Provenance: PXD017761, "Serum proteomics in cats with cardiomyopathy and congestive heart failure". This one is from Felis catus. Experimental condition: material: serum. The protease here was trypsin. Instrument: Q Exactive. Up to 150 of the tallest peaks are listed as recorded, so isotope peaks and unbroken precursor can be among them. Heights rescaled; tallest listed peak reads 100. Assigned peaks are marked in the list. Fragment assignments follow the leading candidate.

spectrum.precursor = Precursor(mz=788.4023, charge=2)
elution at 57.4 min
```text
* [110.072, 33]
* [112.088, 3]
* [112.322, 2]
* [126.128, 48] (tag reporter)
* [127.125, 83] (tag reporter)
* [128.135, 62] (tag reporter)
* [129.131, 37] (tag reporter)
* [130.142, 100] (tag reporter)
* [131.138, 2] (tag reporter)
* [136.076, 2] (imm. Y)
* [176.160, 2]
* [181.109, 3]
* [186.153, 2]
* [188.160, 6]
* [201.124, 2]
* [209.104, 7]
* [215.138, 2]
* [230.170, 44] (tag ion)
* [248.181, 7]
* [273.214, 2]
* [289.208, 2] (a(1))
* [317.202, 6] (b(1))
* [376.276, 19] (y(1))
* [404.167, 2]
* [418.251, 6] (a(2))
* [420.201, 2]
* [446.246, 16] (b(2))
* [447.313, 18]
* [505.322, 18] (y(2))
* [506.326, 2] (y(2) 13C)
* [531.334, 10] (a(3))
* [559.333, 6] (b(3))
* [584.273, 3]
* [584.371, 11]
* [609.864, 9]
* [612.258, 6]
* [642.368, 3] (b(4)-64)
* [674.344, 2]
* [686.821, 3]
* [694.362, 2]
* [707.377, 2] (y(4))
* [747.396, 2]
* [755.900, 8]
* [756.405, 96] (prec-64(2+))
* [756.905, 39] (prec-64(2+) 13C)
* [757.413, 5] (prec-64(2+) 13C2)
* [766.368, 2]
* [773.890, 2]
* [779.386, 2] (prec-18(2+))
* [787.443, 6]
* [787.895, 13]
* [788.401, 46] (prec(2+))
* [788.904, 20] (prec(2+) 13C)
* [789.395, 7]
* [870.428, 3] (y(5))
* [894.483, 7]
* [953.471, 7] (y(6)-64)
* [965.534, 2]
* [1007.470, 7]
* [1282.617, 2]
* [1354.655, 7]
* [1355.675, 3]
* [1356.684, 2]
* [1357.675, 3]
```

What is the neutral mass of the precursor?
Neutral mass: 1574.790 Da; formula: (m/z − 1.00728) × 2.

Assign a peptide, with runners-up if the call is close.
[TMT6plex]-SEIM[Oxidation]YSDEK[TMT6plex]
Match confidence: 99%

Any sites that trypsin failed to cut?
None present.